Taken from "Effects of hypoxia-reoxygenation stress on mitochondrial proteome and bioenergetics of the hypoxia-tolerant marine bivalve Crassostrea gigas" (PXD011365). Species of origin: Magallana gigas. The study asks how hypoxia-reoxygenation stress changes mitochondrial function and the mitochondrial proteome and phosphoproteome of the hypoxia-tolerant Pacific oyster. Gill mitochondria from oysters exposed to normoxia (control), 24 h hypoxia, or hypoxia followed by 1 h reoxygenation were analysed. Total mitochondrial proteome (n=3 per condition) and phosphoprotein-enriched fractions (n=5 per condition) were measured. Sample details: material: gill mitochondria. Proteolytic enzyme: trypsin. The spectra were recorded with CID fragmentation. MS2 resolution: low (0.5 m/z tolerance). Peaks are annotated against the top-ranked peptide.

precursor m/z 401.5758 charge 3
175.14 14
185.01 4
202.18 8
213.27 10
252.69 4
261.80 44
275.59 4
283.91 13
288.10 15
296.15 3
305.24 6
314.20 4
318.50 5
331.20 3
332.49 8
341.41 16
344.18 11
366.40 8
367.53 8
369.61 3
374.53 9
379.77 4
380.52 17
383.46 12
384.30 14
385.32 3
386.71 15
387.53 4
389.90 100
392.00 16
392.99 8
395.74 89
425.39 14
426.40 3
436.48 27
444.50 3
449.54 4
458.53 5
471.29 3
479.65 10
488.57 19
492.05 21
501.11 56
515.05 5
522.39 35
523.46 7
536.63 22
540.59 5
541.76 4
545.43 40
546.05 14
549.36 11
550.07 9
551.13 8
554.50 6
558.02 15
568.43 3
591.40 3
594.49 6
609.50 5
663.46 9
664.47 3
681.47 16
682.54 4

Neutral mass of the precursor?
1201.706 Da. Working: subtract the proton mass 1.00728 from the m/z, then multiply by 3.

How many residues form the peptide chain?
Its length is 10 residues.

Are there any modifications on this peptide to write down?
No, nothing to report.

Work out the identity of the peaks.
y1 +R at 175.14; y3 +HL at 425.39; y3++ at 213.27; y4 +P at 522.39; y4++ at 261.80; y5 +S at 609.50; y5++ at 305.24; y8++ +RPL at 488.57; y9++ +N at 545.43; b3 +LNR at 384.30; b5 +PL at 594.49; b6 +S at 681.47; b6++ at 341.41; b7++ +P at 389.90; b9++ +HL at 515.05; y5-H2O at 591.40; b6-H2O at 663.46; precursor-H2O+++ at 395.74; b3 isotope at 385.32; y3 isotope at 426.40; y4 isotope at 523.46; b6 isotope at 682.54

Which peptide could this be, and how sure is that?
LNRPLSPHLR, near certain, 99%

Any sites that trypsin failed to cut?
None were missed.

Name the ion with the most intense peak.
The ion observed at m/z 389.90 is b7++. It represents the first 7 residues (LNRPLSP), charge 2+.

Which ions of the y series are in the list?
y1, y3, y4, y5, y8 and y9.